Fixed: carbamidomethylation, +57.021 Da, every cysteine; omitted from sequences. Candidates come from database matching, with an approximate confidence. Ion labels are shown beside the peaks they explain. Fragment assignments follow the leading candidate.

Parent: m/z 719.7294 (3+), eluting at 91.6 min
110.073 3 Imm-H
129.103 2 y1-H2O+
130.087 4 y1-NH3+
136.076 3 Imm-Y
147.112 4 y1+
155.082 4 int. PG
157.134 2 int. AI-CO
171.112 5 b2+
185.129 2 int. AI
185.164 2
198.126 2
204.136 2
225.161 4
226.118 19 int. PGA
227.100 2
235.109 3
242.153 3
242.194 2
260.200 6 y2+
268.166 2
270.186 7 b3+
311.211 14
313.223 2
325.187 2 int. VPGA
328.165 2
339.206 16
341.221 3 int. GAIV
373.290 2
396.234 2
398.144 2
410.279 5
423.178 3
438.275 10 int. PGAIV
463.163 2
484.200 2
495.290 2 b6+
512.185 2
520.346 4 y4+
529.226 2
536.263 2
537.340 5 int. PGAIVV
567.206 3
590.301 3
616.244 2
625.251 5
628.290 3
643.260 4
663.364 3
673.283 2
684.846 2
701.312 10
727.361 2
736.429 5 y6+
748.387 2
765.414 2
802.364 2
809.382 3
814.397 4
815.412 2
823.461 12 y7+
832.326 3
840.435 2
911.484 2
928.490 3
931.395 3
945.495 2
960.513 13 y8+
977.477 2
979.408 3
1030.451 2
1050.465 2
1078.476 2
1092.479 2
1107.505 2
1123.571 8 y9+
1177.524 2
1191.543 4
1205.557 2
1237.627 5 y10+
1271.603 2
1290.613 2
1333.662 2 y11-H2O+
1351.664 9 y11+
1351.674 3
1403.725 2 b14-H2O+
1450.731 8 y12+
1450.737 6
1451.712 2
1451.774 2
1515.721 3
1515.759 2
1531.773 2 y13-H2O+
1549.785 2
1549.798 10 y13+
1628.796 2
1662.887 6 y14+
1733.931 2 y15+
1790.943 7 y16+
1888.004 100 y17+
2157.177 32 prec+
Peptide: LGVPGAIVVNNYHSSEFLLK (99%)
Chemical formula: C100H157N25O28
Calculated mass: 2156.1630 Da
Explained intensity: 62%
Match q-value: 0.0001
Stretches of unproven order: L1-G2, S15-E16, F17-L18

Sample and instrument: Embryos from imbibed half-grains were extracted in 8 M urea, digested with Lys-C and trypsin, and SDB-XC desalted. Phosphopeptides were enriched by HAMMOC titania tips and analysed by LC-MS/MS on a TripleTOF 5600. The sample: organism: Hordeum vulgare; strain: Golden Promise; material: embryo; extract: phosphopeptide enrichment (HAMMOC, titania). Protein cleavage by trypsin. Source instrument: TripleTOF 5600.